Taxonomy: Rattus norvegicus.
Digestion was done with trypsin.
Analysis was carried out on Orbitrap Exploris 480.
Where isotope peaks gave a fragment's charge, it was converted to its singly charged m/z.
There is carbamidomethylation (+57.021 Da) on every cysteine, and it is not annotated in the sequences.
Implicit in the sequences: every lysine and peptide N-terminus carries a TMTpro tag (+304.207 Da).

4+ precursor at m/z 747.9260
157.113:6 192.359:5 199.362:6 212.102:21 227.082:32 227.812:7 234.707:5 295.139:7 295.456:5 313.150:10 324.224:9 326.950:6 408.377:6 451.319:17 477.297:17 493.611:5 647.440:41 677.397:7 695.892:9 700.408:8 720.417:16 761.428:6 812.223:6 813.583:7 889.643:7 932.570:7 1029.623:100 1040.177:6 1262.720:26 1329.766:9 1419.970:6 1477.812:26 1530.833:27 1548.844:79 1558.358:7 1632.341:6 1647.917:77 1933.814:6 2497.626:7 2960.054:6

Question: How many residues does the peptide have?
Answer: 20 residues long.

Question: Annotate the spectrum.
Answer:
- y1 +K, 451.32
- y3 +PV, 647.44
- y3++, 324.22
- y6 +PST, 932.57
- y7 +P, 1029.62
- b3++ +EKS, 477.30
- b6 +PPD, 1262.72
- b7++ +Q, 695.89
- b8 +S, 1477.81
- b9 +A, 1548.84
- b10 +V, 1647.92
- b9-H2O, 1530.83
- int. PN, 212.10
- int. PNT-H2O, 295.14
- int. PNT, 313.15

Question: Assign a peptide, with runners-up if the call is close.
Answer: EKSPPDQSAVPNTPPSTPVK [0.99]

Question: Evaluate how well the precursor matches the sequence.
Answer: Theoretical m/z = 747.9260, thus error = 0.0 ppm.

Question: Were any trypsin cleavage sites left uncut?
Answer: The number of missed sites is 1: after K2.

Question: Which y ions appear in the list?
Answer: y1, y3, y6 and y7.